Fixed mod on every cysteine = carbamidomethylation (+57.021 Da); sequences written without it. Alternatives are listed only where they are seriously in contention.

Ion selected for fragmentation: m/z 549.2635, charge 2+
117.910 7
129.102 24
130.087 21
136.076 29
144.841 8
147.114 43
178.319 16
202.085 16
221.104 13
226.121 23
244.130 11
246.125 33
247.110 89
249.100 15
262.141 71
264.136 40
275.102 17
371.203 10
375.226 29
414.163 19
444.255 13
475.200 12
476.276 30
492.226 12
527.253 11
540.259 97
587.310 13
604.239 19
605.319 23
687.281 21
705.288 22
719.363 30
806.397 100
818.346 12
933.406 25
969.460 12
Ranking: {"QYSNETIDK": 0.99}
Precursor error: +8.0 ppm
Explained intensity: 69%
Bond coverage: 8 of 8
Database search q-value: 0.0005
Residues whose order the peaks leave open: none
Labelled peaks: 147.114 is y1, 262.141 is y2, 375.226 is y3, 476.276 is y4, 605.319 is y5, 719.363 is y6, 806.397 is y7, 969.460 is y8, 129.102 is y1-H2O, 130.087 is y1-NH3, 244.130 is y2-H2O, 587.310 is y5-H2O, 275.102 is b2-NH3, 475.200 is b4-H2O, 604.239 is b5-H2O, 705.288 is b6-H2O, 933.406 is b8-H2O, 264.136 is a2, 540.259 is parent-H2O^2, 202.085 is internal SN, 136.076 is imm Y

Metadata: The digestion used trypsin. For these measurements the instrument was Orbitrap Fusion Lumos and fragmentation was done by HCD.